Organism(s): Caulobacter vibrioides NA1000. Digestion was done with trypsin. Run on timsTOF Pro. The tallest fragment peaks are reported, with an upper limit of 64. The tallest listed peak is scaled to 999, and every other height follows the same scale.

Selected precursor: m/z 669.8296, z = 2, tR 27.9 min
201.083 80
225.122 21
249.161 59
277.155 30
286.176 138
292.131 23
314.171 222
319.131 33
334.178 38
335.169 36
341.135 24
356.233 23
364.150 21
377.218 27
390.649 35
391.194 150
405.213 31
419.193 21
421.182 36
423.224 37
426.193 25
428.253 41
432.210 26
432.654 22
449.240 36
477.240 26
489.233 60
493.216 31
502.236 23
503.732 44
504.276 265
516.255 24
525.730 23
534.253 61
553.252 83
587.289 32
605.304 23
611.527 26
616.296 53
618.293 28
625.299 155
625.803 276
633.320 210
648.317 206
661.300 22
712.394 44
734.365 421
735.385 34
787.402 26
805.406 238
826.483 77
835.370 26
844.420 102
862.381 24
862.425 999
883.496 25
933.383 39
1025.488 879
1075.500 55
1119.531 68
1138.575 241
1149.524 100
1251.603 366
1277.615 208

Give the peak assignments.
- y8, 862.425
- y9, 1025.488
- y6, 734.365
- y11-NH3²⁺, 625.803
- y4, 504.276
- y10, 1138.575
- y7, 805.406
- b3, 314.171
- y5, 633.320
- y11-H2O²⁺, 625.299
- y3, 391.194
- a3, 286.176
- y8-H2O, 844.420
- b2, 201.083
- b5, 534.253
- int(IY-CO), 249.161
- y5-NH3, 616.296
- int(IYG), 334.178
- a4, 449.240
- b6-H2O, 587.289
- int(IYGA), 405.213
- int(IY), 277.155
- b8, 835.370
- b4, 477.240
- y7-H2O, 787.402
- int(YGA), 292.131

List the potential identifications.
AEIYGATEISER
ID confidence: very strong
Runners-up: none close

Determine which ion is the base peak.
The signal at m/z 862.425 is annotated y8: the last 8 residues (GATEISER), charge 1+.

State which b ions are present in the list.
b2, b3, b4, b5 and b8.

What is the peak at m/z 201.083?
At m/z 201.083: b2, corresponding to the first 2 residues (AE), charge 1+.

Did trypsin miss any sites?
No site was missed.